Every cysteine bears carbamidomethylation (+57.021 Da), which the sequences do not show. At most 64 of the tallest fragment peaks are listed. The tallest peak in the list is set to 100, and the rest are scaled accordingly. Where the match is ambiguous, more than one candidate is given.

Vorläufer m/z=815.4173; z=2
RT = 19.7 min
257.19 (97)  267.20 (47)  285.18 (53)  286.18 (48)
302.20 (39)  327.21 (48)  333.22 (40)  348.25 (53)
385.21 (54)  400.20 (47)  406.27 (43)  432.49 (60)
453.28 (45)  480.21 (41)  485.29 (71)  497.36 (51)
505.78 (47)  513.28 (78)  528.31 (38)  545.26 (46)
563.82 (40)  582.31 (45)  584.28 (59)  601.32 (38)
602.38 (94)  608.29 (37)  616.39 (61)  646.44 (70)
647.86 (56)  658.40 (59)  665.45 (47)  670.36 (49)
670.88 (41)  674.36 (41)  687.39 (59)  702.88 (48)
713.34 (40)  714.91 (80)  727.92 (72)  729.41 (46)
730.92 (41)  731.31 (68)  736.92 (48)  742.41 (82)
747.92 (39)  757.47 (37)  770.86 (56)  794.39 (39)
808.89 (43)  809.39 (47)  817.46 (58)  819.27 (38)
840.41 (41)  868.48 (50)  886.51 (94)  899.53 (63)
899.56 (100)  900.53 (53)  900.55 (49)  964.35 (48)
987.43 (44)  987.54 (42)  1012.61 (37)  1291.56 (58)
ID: HFDISMPSLPVSATK
Confidence in the match: firm, 99%
Competing matches: nothing close
Modifications: none; Error: -2.0 ppm; Cleavages seen: 6 of 14; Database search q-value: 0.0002; Protein: SAGA complex/NuA4 acetyltransferase complex subunit TRA1 (TRA1, P38811); Location: 663-677; Species: Saccharomyces cerevisiae; Observed mass: 1628.820 Da; Stretches of unproven order: H1-F2, S5-M6, P7-L9, P10-V11, S12-K15
Annotation: y4 (406.27), y6 (602.38), y9 (899.56), b2 (285.18), b3 (400.20), b4 (513.28), b6 (731.31), b2-H2O (267.20), b5-H2O (582.31), b6-H2O (713.34), a2 (257.19), y9 M+1 (900.53)

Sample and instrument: Origin (species): Saccharomyces cerevisiae. Label-free proteomics of vacuoles isolated from wild-type and vps35Δ (retromer-deficient) Saccharomyces cerevisiae BY4741 cells harvested at stationary phase. The aim is to identify retromer cargoes that accumulate on vacuoles when retromer fails and that promote vacuolar membrane curvature linked to lipid droplet degradation. Sample conditions: strain: BY4741; material: isolated vacuoles; genotype: vps35 deletion; time: stationary phase. Digestion of the proteins employed trypsin. Expect fragment mass errors of up to 0.5 m/z.